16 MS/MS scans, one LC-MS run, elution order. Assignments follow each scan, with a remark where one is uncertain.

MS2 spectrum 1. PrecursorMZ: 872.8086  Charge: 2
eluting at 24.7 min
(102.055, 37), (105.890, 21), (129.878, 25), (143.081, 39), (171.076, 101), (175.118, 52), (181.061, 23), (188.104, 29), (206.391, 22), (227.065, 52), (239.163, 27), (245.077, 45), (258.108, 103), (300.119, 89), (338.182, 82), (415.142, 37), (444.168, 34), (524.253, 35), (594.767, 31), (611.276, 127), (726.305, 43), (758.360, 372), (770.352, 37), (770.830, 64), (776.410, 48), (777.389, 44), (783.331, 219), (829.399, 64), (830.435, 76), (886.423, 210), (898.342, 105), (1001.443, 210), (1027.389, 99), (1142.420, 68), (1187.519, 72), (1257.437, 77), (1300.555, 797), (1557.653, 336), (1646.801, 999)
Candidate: EDENDDEDGDSGEYR
Posterior probability: 0.99
Share of listed intensity explained: 21%
Bonds covered: 11 of 14
Source protein: Histidine-rich calcium-binding protein (Hrc, Q9WVE4)
Location: 262-276
Order taken from the database: E1-D2, E3-N4, G12-E13
Assignments:
mz,ion
102.06,a1
175.12,y1
227.07,b2-H2O
245.08,b2
338.18,y2
524.25,y4
611.28,y5
726.31,y6
783.33,y7
898.34,y8
1027.39,y9
1142.42,y10
1257.44,y11

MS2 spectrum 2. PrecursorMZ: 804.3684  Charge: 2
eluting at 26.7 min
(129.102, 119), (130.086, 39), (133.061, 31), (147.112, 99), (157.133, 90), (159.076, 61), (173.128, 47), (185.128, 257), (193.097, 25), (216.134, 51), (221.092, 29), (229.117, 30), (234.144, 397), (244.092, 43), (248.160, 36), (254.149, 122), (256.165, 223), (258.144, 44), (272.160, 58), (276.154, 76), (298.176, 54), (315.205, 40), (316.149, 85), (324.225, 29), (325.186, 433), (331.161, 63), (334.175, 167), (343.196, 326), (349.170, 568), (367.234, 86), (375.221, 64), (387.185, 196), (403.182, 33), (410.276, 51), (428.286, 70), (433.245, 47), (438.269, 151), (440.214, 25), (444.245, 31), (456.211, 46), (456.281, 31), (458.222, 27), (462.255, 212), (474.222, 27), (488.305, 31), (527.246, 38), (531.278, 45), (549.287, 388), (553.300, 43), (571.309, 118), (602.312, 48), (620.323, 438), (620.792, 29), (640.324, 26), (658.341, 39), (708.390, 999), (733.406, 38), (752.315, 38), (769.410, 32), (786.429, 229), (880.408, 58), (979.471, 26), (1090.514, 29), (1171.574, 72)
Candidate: DQQEQVKEDMETK
Posterior probability: 0.90
Share of listed intensity explained: 6%
Bonds covered: 6 of 12
Order taken from the database: D1-Q2, Q3-Q5, E8-E11
Assignments:
mz,ion
129.10,y1-H2O
130.09,y1-NH3
147.11,y1
244.09,b2
248.16,y2
752.32,y6
880.41,y7
979.47,y8
1090.51,y9-NH3

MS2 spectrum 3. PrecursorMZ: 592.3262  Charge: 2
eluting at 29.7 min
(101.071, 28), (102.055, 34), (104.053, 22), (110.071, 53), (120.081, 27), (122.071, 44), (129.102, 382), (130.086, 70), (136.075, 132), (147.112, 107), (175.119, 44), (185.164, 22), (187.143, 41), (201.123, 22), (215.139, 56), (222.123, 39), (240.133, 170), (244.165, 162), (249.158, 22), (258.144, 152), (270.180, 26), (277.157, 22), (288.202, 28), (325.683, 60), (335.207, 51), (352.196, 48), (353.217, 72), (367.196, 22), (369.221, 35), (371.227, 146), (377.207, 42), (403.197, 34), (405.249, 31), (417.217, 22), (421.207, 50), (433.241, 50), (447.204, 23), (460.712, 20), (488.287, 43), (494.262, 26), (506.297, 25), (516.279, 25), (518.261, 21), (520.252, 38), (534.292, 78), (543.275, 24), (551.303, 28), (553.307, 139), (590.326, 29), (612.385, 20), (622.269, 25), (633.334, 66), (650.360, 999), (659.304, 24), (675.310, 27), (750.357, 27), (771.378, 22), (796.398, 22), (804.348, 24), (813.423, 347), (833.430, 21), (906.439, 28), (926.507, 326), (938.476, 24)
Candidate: EKLYPPSPPR
Posterior probability: 0.99
Share of listed intensity explained: 61%
Bonds covered: 6 of 9
Source protein: Titin (Ttn, A2ASS6)
Location: 15868-15877
Order taken from the database: E1-K2, P6-S7
Assignments:
mz,ion
102.06,a1
136.08,immonium Y
175.12,y1
240.13,b2-H2O
258.14,b2
277.16,y5 2+
325.68,y6 2+
352.20,y3-NH3
353.22,b3-H2O
369.22,y3
371.23,b3
405.25,internal-KLY
506.30,a4
516.28,b4-H2O
534.29,b4
553.31,y5
633.33,y6-NH3
650.36,y6
796.40,y7-NH3
813.42,y7
926.51,y8

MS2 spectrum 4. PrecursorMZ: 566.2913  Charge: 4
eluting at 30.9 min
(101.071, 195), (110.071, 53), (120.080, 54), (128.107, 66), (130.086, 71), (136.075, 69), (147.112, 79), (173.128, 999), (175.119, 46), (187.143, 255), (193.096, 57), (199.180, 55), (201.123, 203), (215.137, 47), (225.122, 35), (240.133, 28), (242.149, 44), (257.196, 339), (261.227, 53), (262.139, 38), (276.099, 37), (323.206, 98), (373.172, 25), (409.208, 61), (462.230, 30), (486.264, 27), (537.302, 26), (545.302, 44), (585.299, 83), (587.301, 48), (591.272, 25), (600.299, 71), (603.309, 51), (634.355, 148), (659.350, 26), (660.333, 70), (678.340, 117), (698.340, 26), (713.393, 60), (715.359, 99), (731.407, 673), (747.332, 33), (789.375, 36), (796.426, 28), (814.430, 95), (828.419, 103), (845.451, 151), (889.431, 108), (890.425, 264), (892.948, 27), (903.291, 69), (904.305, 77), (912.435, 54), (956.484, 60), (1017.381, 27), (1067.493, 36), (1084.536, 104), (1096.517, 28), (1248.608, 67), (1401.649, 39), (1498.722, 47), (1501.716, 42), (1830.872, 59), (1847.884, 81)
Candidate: TVTIKEDQVM[Oxidation]QQNPPKFDK
Posterior probability: 0.99
Share of listed intensity explained: 60%
Bonds covered: 10 of 18
Source protein: Myosin-6 (Myh6, Q02566)
Location: 68-86
Order taken from the database: T1-V2, T3-I4, K5-V9, M10-Q12
Assignments:
mz,ion
101.07,immonium Q
120.08,immonium F
130.09,y1-NH3
147.11,y1
173.13,a2
187.14,internal-TI-CO
201.12,b2
215.14,internal-TI
262.14,y2
276.10,internal-M[Oxidation]Q
323.21,internal-PPK
373.17,internal-KED
409.21,y3
537.30,y4
585.30,internal-PPKFD
634.36,y5
713.39,y6-H2O
731.41,y6
828.42,y7-NH3
845.45,y7
956.48,y8-NH3
1084.54,y9-NH3
1248.61,y10
1830.87,y15-NH3
1847.88,y15

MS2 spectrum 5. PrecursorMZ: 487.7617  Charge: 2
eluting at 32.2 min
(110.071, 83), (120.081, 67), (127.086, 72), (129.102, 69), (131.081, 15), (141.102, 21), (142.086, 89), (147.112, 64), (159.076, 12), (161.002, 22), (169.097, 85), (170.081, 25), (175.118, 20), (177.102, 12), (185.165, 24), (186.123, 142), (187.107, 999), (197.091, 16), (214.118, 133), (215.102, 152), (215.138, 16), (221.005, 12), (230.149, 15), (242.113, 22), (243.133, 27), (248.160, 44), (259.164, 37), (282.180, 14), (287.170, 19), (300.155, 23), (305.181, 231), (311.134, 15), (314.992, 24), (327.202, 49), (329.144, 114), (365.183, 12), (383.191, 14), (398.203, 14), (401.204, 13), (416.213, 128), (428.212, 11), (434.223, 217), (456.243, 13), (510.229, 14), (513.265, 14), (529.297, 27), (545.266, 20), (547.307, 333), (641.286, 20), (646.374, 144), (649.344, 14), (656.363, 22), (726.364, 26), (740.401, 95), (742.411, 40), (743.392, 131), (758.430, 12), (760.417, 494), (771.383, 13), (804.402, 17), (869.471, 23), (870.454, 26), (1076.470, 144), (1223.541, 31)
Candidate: DVNVIEGTK
Posterior probability: 0.99
Share of listed intensity explained: 76%
Bonds covered: 7 of 8
Source protein: Titin (Ttn, A2ASS6)
Location: 2459-2467
Order taken from the database: D1-V2
Assignments:
mz,ion
129.10,y1-H2O
131.08,internal-GT-CO
147.11,y1
159.08,internal-GT
186.12,internal-VN-CO
187.11,a2
197.09,b2-H2O
214.12,internal-VN
215.10,b2
215.14,internal-IE-CO
230.15,y2-H2O
243.13,internal-IE
248.16,y2
287.17,y3-H2O
300.16,internal-IEG
305.18,y3
311.13,b3-H2O
327.20,internal-NVI
329.14,b3
401.20,internal-IEGT
416.21,y4-H2O
428.21,b4
434.22,y4
456.24,internal-NVIE
529.30,y5-H2O
547.31,y5
646.37,y6
742.41,y7-H2O
743.39,y7-NH3
760.42,y7

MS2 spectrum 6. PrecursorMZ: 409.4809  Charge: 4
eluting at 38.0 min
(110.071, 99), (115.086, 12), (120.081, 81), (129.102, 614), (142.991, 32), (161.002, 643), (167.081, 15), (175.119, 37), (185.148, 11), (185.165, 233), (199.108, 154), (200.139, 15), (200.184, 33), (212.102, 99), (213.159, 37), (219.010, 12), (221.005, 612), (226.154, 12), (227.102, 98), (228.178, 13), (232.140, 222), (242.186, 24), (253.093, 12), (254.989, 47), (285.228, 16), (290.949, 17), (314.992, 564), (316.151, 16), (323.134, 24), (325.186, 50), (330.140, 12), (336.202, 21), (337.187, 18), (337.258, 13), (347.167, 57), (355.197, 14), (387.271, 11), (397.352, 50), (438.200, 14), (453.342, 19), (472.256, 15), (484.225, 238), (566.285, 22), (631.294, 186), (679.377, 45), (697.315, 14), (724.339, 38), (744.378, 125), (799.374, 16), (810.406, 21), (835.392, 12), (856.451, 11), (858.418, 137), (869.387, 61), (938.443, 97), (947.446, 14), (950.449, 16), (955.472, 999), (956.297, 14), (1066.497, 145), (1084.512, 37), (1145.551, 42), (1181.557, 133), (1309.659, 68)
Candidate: IVIKPEPNLFHDGR
Posterior probability: 0.99
Share of listed intensity explained: 53%
Bonds covered: 12 of 13
Source protein: Laminin subunit alpha-2 (Lama2, Q60675)
Location: 2605-2618
Order taken from the database: I1-V2
Assignments:
mz,ion
110.07,immonium H
120.08,immonium F
175.12,y1
185.17,a2
199.11,internal-PE-CO
212.10,internal-PN
213.16,b2
226.15,internal-KP
227.10,internal-PE
232.14,y2
242.19,internal-IK
253.09,internal-HD
316.15,y5 2+
325.19,internal-PNL
330.14,y3-NH3
337.19,internal-KPE-H2O
347.17,y3
355.20,internal-KPE
438.20,internal-PEPN
472.26,internal-PNLF
484.23,y4
631.29,y5
724.34,internal-PNLFHD
744.38,y6
858.42,y7
938.44,y8-NH3
955.47,y8
1066.50,y9-H2O
1084.51,y9
1181.56,y10
1309.66,y11

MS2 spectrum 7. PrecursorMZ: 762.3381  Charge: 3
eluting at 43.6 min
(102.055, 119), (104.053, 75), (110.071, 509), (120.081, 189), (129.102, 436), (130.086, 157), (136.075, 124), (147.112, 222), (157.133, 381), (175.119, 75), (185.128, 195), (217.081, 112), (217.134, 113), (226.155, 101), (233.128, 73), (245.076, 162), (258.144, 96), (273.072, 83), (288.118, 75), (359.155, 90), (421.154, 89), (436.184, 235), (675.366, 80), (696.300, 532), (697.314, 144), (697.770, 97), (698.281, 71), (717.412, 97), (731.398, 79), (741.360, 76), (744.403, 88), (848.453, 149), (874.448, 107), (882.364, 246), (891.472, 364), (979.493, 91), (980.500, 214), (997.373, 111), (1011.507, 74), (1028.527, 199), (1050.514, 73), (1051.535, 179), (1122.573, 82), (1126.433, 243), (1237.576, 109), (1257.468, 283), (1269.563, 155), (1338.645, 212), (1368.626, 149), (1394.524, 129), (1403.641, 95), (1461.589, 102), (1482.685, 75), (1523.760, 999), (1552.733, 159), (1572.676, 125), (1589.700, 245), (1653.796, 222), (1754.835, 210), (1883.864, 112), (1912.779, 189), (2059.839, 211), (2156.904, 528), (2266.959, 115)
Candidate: KPFGNSLFHMEDGEPYC[Carbamidomethyl]EK
Posterior probability: 0.99
Share of listed intensity explained: 55%
Bonds covered: 11 of 18
Source protein: LIM domain-binding protein 3 (Ldb3, Q9JKS4)
Location: 637-655
Order taken from the database: G4-L7, E11-D12, G13-E14, P15-Y16, C17-E18
Assignments:
mz,ion
102.06,immonium E
104.05,immonium M
110.07,immonium H
120.08,immonium F
129.10,y1-H2O
130.09,y1-NH3
136.08,immonium Y
147.11,y1
217.08,internal-ED-CO
226.16,b2
245.08,internal-ED
258.14,y2-H2O
421.15,internal-PYC[Carbamidomethyl]
436.18,y3
696.30,y5
697.77,y11 2+
744.40,b7
874.45,b8-NH3
882.36,y7
891.47,b8
1011.51,b9-NH3
1028.53,b9
1126.43,y9
1257.47,y10
1394.52,y11
1403.64,b12
1572.68,b14-NH3
1589.70,b14
1912.78,y16
2059.84,y17
2156.90,y18

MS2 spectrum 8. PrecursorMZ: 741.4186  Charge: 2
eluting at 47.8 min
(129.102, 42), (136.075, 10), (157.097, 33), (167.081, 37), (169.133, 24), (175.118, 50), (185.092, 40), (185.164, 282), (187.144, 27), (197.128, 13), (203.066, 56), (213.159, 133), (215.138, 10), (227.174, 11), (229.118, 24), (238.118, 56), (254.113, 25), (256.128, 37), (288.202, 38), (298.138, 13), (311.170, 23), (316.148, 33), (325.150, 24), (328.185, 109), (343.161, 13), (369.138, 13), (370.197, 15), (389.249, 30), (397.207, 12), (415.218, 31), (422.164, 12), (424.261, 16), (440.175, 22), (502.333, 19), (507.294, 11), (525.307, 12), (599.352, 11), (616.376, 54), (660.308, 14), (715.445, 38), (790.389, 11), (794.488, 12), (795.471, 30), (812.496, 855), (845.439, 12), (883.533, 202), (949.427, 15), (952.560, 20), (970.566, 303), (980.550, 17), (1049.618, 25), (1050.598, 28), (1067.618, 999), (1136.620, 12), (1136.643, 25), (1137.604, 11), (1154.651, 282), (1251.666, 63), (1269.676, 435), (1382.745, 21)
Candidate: VLDSPSAPVNLTIR
Posterior probability: 0.99
Share of listed intensity explained: 93%
Bonds covered: 12 of 13
Source protein: Titin (Ttn, A2ASS6)
Location: 26984-26997
Order taken from the database: V1-L2
Assignments:
mz,ion
157.10,internal-SP-CO
167.08,internal-SP-H2O
169.13,internal-PV-CO
175.12,y1
185.09,internal-SP
185.16,a2
187.14,internal-LT-CO
197.13,internal-PV
203.07,internal-DS
213.16,b2
215.14,internal-LT
229.12,internal-LD
238.12,internal-PSA-H2O
256.13,internal-PSA
288.20,y2
298.14,internal-LDS-H2O
311.17,internal-PVN
316.15,internal-LDS
328.19,b3
343.16,internal-SPSA
389.25,y3
397.21,b4-H2O
415.22,b4
502.33,y4
525.31,y10-H2O 2+
599.35,y5-NH3
616.38,y5
715.45,y6
794.49,y7-H2O
795.47,y7-NH3
812.50,y7
883.53,y8
952.56,y9-H2O
970.57,y9
1050.60,y10-NH3
1067.62,y10
1136.64,y11-H2O
1154.65,y11
1251.67,y12-H2O
1269.68,y12

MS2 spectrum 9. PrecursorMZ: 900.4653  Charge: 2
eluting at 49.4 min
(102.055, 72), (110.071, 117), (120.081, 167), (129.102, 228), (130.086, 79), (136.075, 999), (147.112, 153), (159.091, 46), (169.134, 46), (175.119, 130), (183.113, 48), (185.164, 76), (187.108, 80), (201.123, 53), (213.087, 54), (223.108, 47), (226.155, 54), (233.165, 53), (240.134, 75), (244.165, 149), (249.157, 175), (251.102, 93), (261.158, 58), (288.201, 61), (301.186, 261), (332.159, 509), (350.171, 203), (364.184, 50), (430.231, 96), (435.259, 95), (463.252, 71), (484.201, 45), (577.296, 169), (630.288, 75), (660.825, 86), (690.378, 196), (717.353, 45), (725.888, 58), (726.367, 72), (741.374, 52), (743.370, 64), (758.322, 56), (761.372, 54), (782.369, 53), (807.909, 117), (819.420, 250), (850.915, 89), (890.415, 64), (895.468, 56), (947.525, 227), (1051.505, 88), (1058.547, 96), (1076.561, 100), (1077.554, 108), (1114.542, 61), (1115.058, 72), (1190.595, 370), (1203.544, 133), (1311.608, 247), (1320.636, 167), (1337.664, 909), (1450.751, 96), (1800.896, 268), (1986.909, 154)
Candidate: VSYIFNEKEIFEGPK
Posterior probability: 0.99
Share of listed intensity explained: 70%
Bonds covered: 14 of 14
Source protein: Myomesin-1 (Myom1, Q62234)
Location: 1257-1271
Order taken from the database: none
Assignments:
mz,ion
102.06,immonium E
120.08,immonium F
129.10,y1-H2O
130.09,y1-NH3
136.08,immonium Y
147.11,y1
187.11,b2
223.11,internal-SY-CO
226.16,y2-H2O
233.17,internal-IF-CO
244.17,y2
251.10,internal-SY
261.16,internal-IF
301.19,y3
332.16,b3-H2O
350.17,b3
364.18,internal-SYI
430.23,y4
435.26,a4
463.25,b4
577.30,y5
660.83,y11-NH3 2+
690.38,y6
725.89,y12 2+
741.37,b12-H2O 2+
819.42,y7
850.92,y14 2+
947.53,y8
1058.55,y9-H2O
1076.56,y9
1190.60,y10
1320.64,y11-NH3
1337.66,y11
1450.75,y12

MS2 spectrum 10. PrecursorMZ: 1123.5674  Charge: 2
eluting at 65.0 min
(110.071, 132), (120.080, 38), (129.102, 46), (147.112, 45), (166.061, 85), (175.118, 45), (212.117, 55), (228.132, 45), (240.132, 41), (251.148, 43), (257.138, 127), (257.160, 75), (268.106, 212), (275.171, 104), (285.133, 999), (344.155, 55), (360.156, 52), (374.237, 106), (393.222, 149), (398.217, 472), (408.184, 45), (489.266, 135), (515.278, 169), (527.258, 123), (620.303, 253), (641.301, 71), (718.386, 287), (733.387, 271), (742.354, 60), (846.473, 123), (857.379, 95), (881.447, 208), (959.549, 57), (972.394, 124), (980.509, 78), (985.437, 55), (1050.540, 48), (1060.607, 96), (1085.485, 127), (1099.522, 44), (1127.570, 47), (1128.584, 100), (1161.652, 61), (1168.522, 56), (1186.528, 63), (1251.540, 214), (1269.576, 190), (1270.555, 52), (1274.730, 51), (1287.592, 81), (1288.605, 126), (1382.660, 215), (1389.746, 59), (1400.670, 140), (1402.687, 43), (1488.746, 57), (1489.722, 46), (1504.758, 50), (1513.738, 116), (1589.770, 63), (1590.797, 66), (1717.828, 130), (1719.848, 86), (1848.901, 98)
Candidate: FHIENTDDLTTLIIMDVQK
Posterior probability: 0.99
Share of listed intensity explained: 69%
Bonds covered: 17 of 18
Source protein: Titin (Ttn, A2ASS6)
Location: 35167-35185
Order taken from the database: F1-H2
Assignments:
mz,ion
110.07,immonium H
120.08,immonium F
129.10,y1-H2O
147.11,y1
228.13,internal-VQ
251.15,internal-HI
257.14,a2
257.16,y2-H2O
275.17,y2
285.13,b2
360.16,internal-IMD
374.24,y3
398.22,b3
489.27,y4
527.26,b4
620.30,y5
641.30,b5
733.39,y6
742.35,b6
846.47,y7
857.38,b7
959.55,y8
972.39,b8
1060.61,y9
1085.49,b9
1161.65,y10
1168.52,b10-H2O
1186.53,b10
1269.58,b11-H2O
1270.56,b11-NH3
1274.73,y11
1287.59,b11
1288.61,b11 isotope
1382.66,b12-H2O
1389.75,y12
1400.67,b12
1504.76,y13
1513.74,b13
1719.85,y15
1848.90,y16

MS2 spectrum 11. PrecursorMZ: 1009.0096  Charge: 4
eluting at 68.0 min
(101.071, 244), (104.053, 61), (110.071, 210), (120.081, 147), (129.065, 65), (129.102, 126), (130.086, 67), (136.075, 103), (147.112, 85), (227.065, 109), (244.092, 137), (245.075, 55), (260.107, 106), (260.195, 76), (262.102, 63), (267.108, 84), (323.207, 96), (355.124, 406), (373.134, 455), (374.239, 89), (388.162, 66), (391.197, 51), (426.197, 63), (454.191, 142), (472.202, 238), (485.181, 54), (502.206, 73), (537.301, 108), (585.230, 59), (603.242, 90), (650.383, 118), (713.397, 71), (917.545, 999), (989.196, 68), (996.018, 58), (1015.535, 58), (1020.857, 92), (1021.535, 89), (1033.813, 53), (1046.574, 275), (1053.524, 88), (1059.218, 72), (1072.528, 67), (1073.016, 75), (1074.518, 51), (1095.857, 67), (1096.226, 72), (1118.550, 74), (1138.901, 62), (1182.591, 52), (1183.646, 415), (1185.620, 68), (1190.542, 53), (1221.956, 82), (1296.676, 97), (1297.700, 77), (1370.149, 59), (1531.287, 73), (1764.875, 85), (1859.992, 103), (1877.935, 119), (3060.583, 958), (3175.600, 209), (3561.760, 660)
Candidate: EDQVMQQNPPKFDKIEDMAMLTFLHEPAVLYNLK
Posterior probability: 0.90
Share of listed intensity explained: 78%
Bonds covered: 16 of 33
Order taken from the database: E1-D2, Q6-N8, P9-E16, A19-L24, P27-V29
Assignments:
mz,ion
101.07,immonium Q
104.05,immonium M
110.07,immonium H
120.08,immonium F
129.10,y1-H2O
130.09,y1-NH3
136.08,immonium Y
147.11,y1
227.07,b2-H2O
244.09,internal-DQ
245.08,b2
260.11,internal-MQ
260.20,y2
267.11,internal-HE
323.21,internal-PPK
355.12,b3-H2O
373.13,b3
374.24,y3
388.16,internal-MQQ
391.20,internal-KFD
454.19,b4-H2O
472.20,b4
502.21,internal-MQQN
537.30,y4
585.23,b5-H2O
603.24,b5
650.38,y5
713.40,y12-H2O 2+
917.55,y8
996.02,y17 2+
1020.86,y26 3+
1046.57,y9
1053.52,y18 2+
1183.65,y10
1859.99,y16
3060.58,y26
3561.76,y30

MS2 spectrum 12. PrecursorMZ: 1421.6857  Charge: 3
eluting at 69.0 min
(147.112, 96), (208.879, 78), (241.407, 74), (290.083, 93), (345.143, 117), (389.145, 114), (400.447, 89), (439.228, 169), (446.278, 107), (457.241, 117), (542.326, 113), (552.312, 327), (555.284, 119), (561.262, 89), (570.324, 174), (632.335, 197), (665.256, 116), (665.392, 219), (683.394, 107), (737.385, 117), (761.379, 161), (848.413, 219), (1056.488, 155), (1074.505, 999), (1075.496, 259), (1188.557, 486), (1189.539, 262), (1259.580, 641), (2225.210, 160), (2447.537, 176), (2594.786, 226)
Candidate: LTVAGGAISTPLTDQTVAESQEAVFEC[Carbamidomethyl]EVANPESEGEWLK
Posterior probability: 0.60
Assignments:
mz,ion
147.11,y1
389.15,internal-C[Carbamidomethyl]EV
446.28,y3
542.33,a7
552.31,b7-H2O
570.32,b7
632.34,y5
665.39,b8-H2O
761.38,y6
848.41,y7
1056.49,y9-H2O
1074.51,y9
1188.56,y10
1259.58,y11

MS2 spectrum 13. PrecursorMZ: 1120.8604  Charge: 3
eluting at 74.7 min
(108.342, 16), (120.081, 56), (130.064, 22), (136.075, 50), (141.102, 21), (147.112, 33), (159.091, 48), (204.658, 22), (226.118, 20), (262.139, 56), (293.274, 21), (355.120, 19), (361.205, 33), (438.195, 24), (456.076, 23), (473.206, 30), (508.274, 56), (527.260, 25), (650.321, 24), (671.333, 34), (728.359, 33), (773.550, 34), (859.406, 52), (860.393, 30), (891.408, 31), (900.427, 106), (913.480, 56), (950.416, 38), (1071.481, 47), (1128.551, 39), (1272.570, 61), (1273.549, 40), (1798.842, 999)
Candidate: VADTSSTTIELEWEPPAFNGGGEIMGYFVDK
Posterior probability: 0.90
Share of listed intensity explained: 71%
Bonds covered: 9 of 30
Source protein: Titin (Ttn, A2ASS6)
Location: 16799-16829
Order taken from the database: V1-E14, P15-N19, G20-I24
Assignments:
mz,ion
120.08,immonium F
136.08,immonium Y
147.11,y1
159.09,immonium W
262.14,y2
361.21,y3
508.27,y4
527.26,internal-PPAFN
671.33,y5
728.36,y6
859.41,y7
891.41,y17-NH3 2+
1272.57,y12
1798.84,y17

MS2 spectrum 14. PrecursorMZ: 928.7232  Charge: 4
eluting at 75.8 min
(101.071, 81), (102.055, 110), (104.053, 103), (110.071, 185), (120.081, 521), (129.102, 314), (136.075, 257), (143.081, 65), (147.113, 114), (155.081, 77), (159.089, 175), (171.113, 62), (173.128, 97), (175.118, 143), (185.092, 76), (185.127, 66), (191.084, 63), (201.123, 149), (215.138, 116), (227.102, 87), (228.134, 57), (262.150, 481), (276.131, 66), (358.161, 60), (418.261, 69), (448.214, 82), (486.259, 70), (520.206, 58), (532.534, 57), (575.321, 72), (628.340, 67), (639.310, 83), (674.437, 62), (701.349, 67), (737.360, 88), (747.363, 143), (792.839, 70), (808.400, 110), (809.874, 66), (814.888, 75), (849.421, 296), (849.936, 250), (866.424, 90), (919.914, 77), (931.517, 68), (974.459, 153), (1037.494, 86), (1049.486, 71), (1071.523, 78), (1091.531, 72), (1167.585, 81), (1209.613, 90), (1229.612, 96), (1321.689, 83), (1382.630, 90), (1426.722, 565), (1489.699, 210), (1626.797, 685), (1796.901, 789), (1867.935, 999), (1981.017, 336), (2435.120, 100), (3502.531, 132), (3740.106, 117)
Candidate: SMTAELEELEKLDEILAVAAEPTLRPDIADADSR
Posterior probability: 0.90
Share of listed intensity explained: 55%
Bonds covered: 13 of 33
Order taken from the database: S1-E5, L6-D13, A20-E21, P22-D27, I28-D30, A31-D32
Assignments:
mz,ion
102.06,immonium E
104.05,immonium M
143.08,internal-AA
171.11,internal-AV
175.12,y1
185.13,internal-LA
191.08,a2
215.14,internal-TL
227.10,internal-EP
262.15,y2
358.16,internal-LDE
448.21,y4
520.21,b5
747.36,y7
809.87,b14 2+
849.42,y16 2+
866.42,b15 2+
1426.72,y13
1489.70,b13
1626.80,y15
1796.90,y17
1867.94,y18
1981.02,y19

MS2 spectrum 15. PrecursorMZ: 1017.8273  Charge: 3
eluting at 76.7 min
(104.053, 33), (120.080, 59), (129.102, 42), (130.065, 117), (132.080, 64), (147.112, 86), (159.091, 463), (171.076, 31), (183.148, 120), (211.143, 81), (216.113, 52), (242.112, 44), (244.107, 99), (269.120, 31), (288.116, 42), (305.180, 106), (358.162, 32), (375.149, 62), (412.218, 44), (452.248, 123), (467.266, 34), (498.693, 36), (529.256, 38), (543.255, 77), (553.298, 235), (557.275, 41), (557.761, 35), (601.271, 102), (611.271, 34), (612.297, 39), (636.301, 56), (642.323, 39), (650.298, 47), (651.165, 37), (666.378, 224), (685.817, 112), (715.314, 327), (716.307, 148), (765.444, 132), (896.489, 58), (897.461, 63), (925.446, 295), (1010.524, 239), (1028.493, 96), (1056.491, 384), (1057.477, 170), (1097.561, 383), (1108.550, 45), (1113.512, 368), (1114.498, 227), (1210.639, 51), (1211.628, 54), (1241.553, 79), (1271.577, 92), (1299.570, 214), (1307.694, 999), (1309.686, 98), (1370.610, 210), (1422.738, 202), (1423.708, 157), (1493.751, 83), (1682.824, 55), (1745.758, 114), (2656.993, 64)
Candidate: ERWENPLMGWASTADPLSNMVLTFSAK
Posterior probability: 0.99
Share of listed intensity explained: 76%
Bonds covered: 20 of 26
Source protein: NADH dehydrogenase [ubiquinone] iron-sulfur protein 4, mitochondrial (Ndufs4, Q9CXZ1)
Location: 105-131
Order taken from the database: E1-E4, P6-L7, S12-T13, S25-A26
Assignments:
mz,ion
104.05,immonium M
120.08,immonium F
129.10,y1-H2O
147.11,y1
159.09,immonium W
183.15,internal-PL-CO
211.14,internal-PL
216.11,internal-GW-CO
244.11,internal-GW
269.12,b2-NH3
288.12,internal-TAD
305.18,y3
358.16,b5 2+
375.15,internal-MGW
412.22,internal-PLSN
452.25,y4
543.26,internal-PLSNM
553.30,y5
601.27,b4
642.32,internal-PLSNMV
650.30,b10 2+
666.38,y6
685.82,b11 2+
715.31,b5
765.44,y7
896.49,y8
925.45,b7
1010.52,y9
1028.49,a8
1056.49,b8
1097.56,y10
1113.51,b9
1210.64,y11
1299.57,b10
1307.69,y12
1370.61,b11
1422.74,y13
1493.75,y14

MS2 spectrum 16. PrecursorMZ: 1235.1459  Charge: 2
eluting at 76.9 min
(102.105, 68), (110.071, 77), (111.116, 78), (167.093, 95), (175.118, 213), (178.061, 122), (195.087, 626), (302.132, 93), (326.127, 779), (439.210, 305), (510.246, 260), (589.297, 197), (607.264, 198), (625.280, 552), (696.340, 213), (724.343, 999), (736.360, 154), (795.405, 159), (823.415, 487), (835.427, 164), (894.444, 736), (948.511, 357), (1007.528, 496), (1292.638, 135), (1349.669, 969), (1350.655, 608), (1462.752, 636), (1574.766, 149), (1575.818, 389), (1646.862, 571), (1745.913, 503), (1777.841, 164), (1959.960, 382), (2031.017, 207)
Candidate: GHMLADVVAIIGTQDIVFGEIDR
Posterior probability: 0.99
Share of listed intensity explained: 82%
Bonds covered: 16 of 22
Source protein: NADH dehydrogenase [ubiquinone] iron-sulfur protein 2, mitochondrial (Ndufs2, Q91WD5)
Location: 441-463
Order taken from the database: G1-H2, T13-D15, G19-D22
Assignments:
mz,ion
110.07,immonium H
167.09,a2
175.12,y1
195.09,b2
326.13,b3
439.21,b4
510.25,b5
589.30,y5
607.26,b6-H2O
625.28,b6
724.34,b7
736.36,y6
823.42,b8
835.43,y7
894.44,b9
948.51,y8
1007.53,b10
1292.64,y11
1349.67,y12
1462.75,y13
1575.82,y14
1646.86,y15
1745.91,y16

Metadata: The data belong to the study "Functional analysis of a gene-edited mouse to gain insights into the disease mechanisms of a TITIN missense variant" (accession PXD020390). The biological source of the sample is Mus musculus. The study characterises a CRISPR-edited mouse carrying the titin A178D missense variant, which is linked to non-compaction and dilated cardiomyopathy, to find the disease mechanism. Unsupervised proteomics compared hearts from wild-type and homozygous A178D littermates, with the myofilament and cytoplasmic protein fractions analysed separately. Sample conditions: material: heart. Protein cleavage by trypsin. These spectra were measured on Q Exactive.